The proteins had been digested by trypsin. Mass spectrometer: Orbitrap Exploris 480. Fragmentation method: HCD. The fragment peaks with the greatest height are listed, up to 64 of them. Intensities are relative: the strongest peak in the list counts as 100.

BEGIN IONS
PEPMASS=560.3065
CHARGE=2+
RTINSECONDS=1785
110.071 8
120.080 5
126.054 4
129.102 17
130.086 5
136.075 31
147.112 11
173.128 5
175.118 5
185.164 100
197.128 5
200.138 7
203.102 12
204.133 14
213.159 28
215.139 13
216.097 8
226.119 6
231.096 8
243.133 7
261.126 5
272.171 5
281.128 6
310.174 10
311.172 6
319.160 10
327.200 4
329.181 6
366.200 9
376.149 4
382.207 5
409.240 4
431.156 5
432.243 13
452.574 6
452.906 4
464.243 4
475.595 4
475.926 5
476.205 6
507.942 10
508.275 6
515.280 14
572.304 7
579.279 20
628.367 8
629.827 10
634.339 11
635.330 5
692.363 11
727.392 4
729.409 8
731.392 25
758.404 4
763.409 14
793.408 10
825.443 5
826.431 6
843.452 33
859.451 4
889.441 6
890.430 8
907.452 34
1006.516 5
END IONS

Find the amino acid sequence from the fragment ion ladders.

Converting the precursor at m/z 560.3065 (2+) to neutral mass gives 1118.598 Da.

y-ion ladder, read starting at the C-terminus, from H2O plus a proton (19.018):
y1 147.112: +128.094 = K
y2 204.133: +57.021 = G
y3 319.160: +115.027 = D
y4 432.243: +113.083 = L/I
y5 579.279: +147.036 = M(+15.99)
y6 692.363: +113.084 = L/I
y7 793.408: +101.045 = T
y8 907.452: +114.044 = N
y9 1006.516: +99.064 = V
Step from the final y ion to the whole peptide (MH+): 113.09 = L/I

b fragments, read from the N-terminus, starting with one proton (1.007):
b2 213.159: +212.152 = a gap that may be L/I + V (this step gives no order)
b3 327.200: +114.041 = N

We match the spectrum to LVNTIM[Oxidation]LDGK, calculated mass 1118.601 Da. The steps do not tell L from I, so the letters chosen there are not shown by the ladders.

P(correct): 0.99
Identified fragments: y1-H2O (129.102), y1-NH3 (130.086), y1 (147.112), a2 (185.164), int TI-H2O (197.128), y2 (204.133), b2 (213.159), int TI (215.139), int NT (216.097), int IM[Oxidation] (261.126), b3-NH3 (310.174), int NTI-H2O (311.172), y3 (319.160), b3 (327.200), int NTI (329.181), int M[Oxidation]LD (376.149), y4 (432.243), y5-CH4SO (515.280), y5 (579.279), y6-CH4SO (628.367), y6 (692.363), y7-CH4SO (729.409), y7 (793.408), y8-CH4SO (843.452), y8-H2O (889.441), y8-NH3 (890.430), y8 (907.452), y9 (1006.516)